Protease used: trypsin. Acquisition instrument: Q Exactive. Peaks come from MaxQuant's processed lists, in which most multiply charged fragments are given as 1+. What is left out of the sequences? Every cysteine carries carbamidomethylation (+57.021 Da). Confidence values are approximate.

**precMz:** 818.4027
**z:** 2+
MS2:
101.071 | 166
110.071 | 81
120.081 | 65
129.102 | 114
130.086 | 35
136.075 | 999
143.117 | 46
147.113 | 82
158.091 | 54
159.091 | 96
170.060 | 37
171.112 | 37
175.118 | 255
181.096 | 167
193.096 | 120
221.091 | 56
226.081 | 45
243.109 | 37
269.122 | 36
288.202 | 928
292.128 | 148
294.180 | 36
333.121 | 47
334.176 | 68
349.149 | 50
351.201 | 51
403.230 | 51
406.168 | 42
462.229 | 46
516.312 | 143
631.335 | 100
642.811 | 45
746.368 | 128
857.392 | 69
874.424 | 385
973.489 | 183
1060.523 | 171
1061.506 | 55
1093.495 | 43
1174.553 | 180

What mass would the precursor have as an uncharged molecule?
M = (m/z − 1.00728) × 2 = 1634.791 Da.

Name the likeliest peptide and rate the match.
LGYQNSVQDDLDIR (confidence 0.99)

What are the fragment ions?
175.118,y1
288.202,y2
403.230,y3
516.312,y4
631.335,y5
746.368,y6
874.424,y7
973.489,y8
1060.523,y9
1174.553,y10
171.112,b2
334.176,b3
462.229,b4
158.091,y1-NH3
857.392,y7-NH3
642.811,y11-H2O++
143.117,a2
193.096,internal-GY-CO
221.091,internal-GY
243.109,internal-QN
292.128,internal-YQ
349.149,internal-GYQ
406.168,internal-YQN
101.071,immonium Q
136.075,immonium Y

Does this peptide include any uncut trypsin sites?
There are none.

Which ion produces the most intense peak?
The peak at m/z 136.075 belongs to immonium Y, i.e. the immonium ion of tyrosine.